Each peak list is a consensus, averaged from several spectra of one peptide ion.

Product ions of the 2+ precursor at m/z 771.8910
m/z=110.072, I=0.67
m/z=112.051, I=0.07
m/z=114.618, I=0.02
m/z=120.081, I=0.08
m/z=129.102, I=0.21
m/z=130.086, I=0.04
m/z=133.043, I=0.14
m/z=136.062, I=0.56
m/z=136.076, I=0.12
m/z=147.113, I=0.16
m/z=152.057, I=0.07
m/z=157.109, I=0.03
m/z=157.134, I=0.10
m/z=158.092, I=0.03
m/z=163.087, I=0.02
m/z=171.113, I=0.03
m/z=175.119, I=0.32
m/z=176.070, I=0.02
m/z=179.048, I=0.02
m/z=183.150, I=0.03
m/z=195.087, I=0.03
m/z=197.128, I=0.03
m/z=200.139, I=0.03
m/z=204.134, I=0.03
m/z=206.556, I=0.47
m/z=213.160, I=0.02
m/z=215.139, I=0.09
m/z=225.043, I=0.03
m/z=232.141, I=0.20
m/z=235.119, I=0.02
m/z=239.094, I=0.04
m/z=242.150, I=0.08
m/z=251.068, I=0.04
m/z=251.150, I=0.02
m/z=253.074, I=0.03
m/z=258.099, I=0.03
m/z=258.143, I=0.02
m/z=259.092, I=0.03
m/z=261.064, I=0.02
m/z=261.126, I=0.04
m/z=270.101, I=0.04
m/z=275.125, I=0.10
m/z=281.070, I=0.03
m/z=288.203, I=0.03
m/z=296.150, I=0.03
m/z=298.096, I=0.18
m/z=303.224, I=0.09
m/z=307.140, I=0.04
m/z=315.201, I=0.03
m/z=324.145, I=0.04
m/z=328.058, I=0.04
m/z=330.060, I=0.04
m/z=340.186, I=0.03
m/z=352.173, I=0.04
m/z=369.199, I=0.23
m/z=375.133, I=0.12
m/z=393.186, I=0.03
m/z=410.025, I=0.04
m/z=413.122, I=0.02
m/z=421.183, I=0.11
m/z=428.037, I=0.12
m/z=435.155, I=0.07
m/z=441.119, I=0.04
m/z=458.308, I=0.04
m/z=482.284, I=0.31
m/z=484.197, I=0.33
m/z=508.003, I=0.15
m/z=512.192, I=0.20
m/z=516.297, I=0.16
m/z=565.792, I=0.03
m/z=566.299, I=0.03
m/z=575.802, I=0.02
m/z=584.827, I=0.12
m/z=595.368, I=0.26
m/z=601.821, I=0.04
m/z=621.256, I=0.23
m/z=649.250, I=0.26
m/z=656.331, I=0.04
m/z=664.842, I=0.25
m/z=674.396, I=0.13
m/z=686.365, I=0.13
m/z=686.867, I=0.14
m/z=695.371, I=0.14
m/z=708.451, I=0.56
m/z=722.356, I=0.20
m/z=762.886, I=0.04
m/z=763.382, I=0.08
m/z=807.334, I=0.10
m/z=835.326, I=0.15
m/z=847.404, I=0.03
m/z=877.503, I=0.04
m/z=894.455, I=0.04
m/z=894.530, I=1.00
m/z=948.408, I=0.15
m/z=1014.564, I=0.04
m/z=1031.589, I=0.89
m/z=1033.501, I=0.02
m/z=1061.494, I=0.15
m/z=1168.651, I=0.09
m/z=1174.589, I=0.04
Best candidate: VDC[Carbamidomethyl]HHWLILHGR (high, 99%)
Modifications: carbamidomethylation on C3; Formula: C69H103N23O16S; Theoretical neutral mass: 1541.7674 Da; Share of listed intensity explained: 66%; Cleavages seen: 11 of 11; Protein match: Endonuclease III (nth, P0AB83); Protein positions: 173-184; Organism: Escherichia coli; Order taken from the database: none
Explained peaks: 175.119 y1, 232.141 y2, 369.199 y3, 482.284 y4, 595.368 y5, 708.451 y6, 894.530 y7, 1031.589 y8, 516.297 y8++, 1168.651 y9, 584.827 y9++, 664.842 y10++, 722.356 y11++, 375.133 b3, 512.192 b4, 649.250 b5, 835.326 b6, 948.408 b7, 1061.494 b8, 1174.589 b9, 157.109 y1-H2O, 158.092 y1-NH3, 352.173 y3-NH3, 877.503 y7-NH3, 1014.564 y8-NH3, 484.197 a4, 621.256 a5, 807.334 a6, 1033.501 a8, 762.886 p-H2O++, 763.382 p-NH3++, 195.087 int(HG), 251.150 int(LH), 270.101 int(C[Carbamidomethyl]H-CO), 275.125 int(HH), 296.150 int(HW-CO), 298.096 int(C[Carbamidomethyl]H), 324.145 int(HW), 413.122 int(DC[Carbamidomethyl]H), 435.155 int(C[Carbamidomethyl]HH), 110.072 imm. H, 133.043 imm. C(cam)

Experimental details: The sample originates from Escherichia coli. Fragmentation used: HCD.